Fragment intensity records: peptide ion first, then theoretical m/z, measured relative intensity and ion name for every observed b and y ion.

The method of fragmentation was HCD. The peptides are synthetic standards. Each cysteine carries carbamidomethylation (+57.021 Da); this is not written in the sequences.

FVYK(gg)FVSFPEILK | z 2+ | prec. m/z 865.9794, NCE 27
147.11	100	y1
247.14	260	b2
260.20	150	y2
373.28	50	y3
410.21	60	b3
599.38	440	y5
652.35	420	b4
661.38	260	y10++
742.91	999	y11++
746.44	240	y6
792.45	80	y12++
799.41	220	b5
833.48	709	y7
898.48	310	b6
932.55	569	y8
985.51	110	b7
1079.61	919	y9
1132.58	160	b8
1321.75	220	y10
1471.76	80	b11
1484.81	170	y11
1584.85	40	b12

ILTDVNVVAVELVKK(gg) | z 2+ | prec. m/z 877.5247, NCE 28
227.18	190	b2
261.16	170	y1
389.25	490	y2
443.25	180	b4
488.32	150	y3
542.32	170	b5
601.40	150	y4
656.36	120	b6
730.45	330	y5
755.43	300	b7
764.44	100	y13++
820.98	120	y14++
829.51	310	y6
854.50	110	b8
900.55	739	y7
925.54	60	b9
999.62	999	y8
1098.69	330	y9
1212.73	569	y10
1311.80	80	y11
1426.83	150	y12
1527.87	260	y13

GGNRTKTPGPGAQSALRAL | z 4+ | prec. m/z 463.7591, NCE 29
115.05	10	b2
132.10	110	y1
203.14	20	y2
236.67	30	y4++
272.18	30	y5++
315.70	20	y6++
341.85	90	b11+++
358.20	180	b7++
359.24	260	y3
365.53	40	b12+++
385.19	50	b4
408.21	10	b13+++
435.23	390	b9++
472.32	999	y4
483.76	50	b10++
486.24	30	b5
512.27	569	b11++
543.36	460	y5
547.79	699	b12++
550.63	30	b17+++
569.32	40	y12++
574.31	50	b18+++
611.82	250	b13++
614.34	110	b6
630.39	819	y6
655.33	150	b14++
690.85	10	b15++
715.38	90	b7
758.45	40	y7
869.46	60	b9

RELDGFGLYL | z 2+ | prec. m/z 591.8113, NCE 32
132.10	100	y1
295.17	360	y2
359.68	10	b6++
388.19	30	b7++
514.26	120	b4
571.28	70	b5
718.35	50	b6
775.37	689	b7
888.46	999	b8
1051.52	150	b9

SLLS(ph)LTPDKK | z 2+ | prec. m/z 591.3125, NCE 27
147.11	519	y1
201.12	999	b2
275.21	539	y2
314.21	190	b3
487.29	699	y4
491.25	250	y8++
588.34	470	y5
701.42	180	y6
868.42	519	y7
981.50	370	y8

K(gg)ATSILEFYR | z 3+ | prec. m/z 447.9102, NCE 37
175.12	450	y1
243.13	120	y3++
314.18	160	b2
338.18	290	y2
415.23	100	b3
485.25	759	y3
502.26	270	b4
614.29	999	y4
727.38	440	y5
840.46	30	y6
927.49	10	y7

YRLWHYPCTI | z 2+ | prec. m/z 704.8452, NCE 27
233.15	70	y2
393.18	60	y3
460.23	180	b6++
490.23	619	y4
508.76	60	b7++
588.77	250	b8++
619.34	90	b4
639.30	90	b9++
653.30	170	y5
756.39	480	b5
790.36	70	y6
919.46	999	b6

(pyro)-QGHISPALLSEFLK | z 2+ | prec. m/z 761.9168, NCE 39
147.11	90	y1
260.20	80	y2
306.12	999	b3
407.27	70	y3
419.20	170	b4
506.24	190	b5
536.31	30	y4
603.29	10	b6
623.34	70	y5
674.33	80	b7
736.42	30	y6
787.41	60	b8
849.51	20	y7
900.49	20	b9
1017.60	60	y9
1104.63	40	y10

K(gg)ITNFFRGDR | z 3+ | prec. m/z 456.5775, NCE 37
175.12	360	y1
252.14	10	y4++
325.67	20	y5++
347.17	70	y3
399.21	40	y6++
456.23	70	y7++
457.28	60	b3
506.75	999	y8++
563.29	569	y9++
650.34	10	y5

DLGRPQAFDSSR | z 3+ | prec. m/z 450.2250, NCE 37
175.12	290	y1
229.12	50	b2
262.15	60	y2
349.18	709	y3
442.24	30	b4
454.22	120	y8++
464.21	360	y4
532.27	30	y9++
560.78	999	y10++
611.28	220	y5
617.32	60	y11++
667.35	40	b6
682.32	230	y6
738.39	40	b7
810.37	80	y7
907.43	390	y8

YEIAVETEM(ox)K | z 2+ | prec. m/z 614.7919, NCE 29
147.11	40	y1
293.11	999	b2
294.15	90	y2
376.68	20	y6++
406.20	160	b3
423.19	30	y3
468.74	40	y8++
477.23	80	b4
524.24	150	y4
653.28	260	y5
752.35	340	y6
823.39	619	y7
936.47	539	y8
1065.51	80	y9

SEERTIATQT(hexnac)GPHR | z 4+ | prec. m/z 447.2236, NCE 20
175.12	270	y1
205.12	80	y3++
217.08	709	b2
233.63	240	y4++
302.14	110	b5++
358.68	470	b6++
385.69	80	y5++
394.20	370	b7++
409.23	669	y3
444.72	370	b8++
466.25	999	y4
500.25	410	y7++
502.23	100	b4
508.75	110	b9++
523.94	649	y12+++
535.76	609	y8++
603.27	559	b5
716.36	529	b6
787.39	639	b7
888.44	330	b8
1016.50	130	b9

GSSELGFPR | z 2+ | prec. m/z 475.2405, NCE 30
145.06	130	b2
175.12	170	y1
232.09	110	b3
272.17	220	y2
361.14	120	b4
419.24	80	y3
474.22	30	b5
476.26	999	y4
589.35	619	y5
718.39	220	y6
805.42	140	y7